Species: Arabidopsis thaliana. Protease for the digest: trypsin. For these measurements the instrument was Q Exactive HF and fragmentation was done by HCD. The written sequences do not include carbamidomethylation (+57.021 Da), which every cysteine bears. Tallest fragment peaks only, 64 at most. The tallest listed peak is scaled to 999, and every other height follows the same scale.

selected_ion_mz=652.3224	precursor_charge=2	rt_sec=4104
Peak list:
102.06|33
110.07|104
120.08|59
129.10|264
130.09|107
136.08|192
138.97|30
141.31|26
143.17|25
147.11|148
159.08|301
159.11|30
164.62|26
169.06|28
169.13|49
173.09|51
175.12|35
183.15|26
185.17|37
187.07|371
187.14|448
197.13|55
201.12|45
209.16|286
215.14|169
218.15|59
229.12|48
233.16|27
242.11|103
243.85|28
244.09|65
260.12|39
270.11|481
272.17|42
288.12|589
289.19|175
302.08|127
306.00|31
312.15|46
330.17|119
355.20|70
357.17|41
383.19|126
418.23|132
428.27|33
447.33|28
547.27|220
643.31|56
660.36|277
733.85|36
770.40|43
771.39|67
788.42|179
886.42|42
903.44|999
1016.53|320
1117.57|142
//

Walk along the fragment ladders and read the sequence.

Precursor at m/z 652.3224 and 2+, hence neutral mass 1302.630 Da.

We read the y series from the C-terminus, starting from water plus a proton (19.018):
y1 147.11: +128.09 = K
y2 218.15: +71.04 = A
y3 289.19: +71.04 = A
y4 418.23: +129.04 = E
y5 547.27: +129.04 = E
y6 660.36: +113.09 = L/I
y7 788.42: +128.06 = Q
y8 903.44: +115.02 = D
y9 1016.53: +113.09 = L/I
y10 1117.57: +101.04 = T
From the final y ion to the whole peptide (MH+): 186.07 = a gap (could be W, or A + D, or E + G, in either order)

In the b series, reading runs from the N-terminus and begins at a proton (1.007):
b? 187.07: +186.06 = a gap (could be W, or A + D, or E + G, in either order)
b? 288.12: +101.05 = T
b? 886.42: +598.30 = a gap that this step does not resolve

These singly charged ions give only part of the sequence: [186.06 Da]TLDQLEEAAK. L = Leu or Ile.

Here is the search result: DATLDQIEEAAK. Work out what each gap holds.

The gap of 186.06 is DA, calculated 186.064.
The peptide's calculated mass is 1302.630 Da.

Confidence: very strong
Ion assignments:
imm(E): 102.06
y1-H2O: 129.10
y1-NH3: 130.09
y1: 147.11
a2: 159.08
b2-H2O: 169.06
int AT: 173.09
b2: 187.07
int TL-CO: 187.14
int TL-H2O: 197.13
y2-NH3: 201.12
int TL: 215.14
y2: 218.15
int LD: 229.12
int DQ: 244.09
a3: 260.12
b3-H2O: 270.11
b3: 288.12
y3: 289.19
int TLD-H2O: 312.15
int TLD: 330.17
int LDQ: 357.17
b4-H2O: 383.19
y4: 418.23
y5: 547.27
p-H2O^2: 643.31
y6: 660.36
y7-H2O: 770.40
y7-NH3: 771.39
y7: 788.42
b8: 886.42
y8: 903.44
y9: 1016.53
y10: 1117.57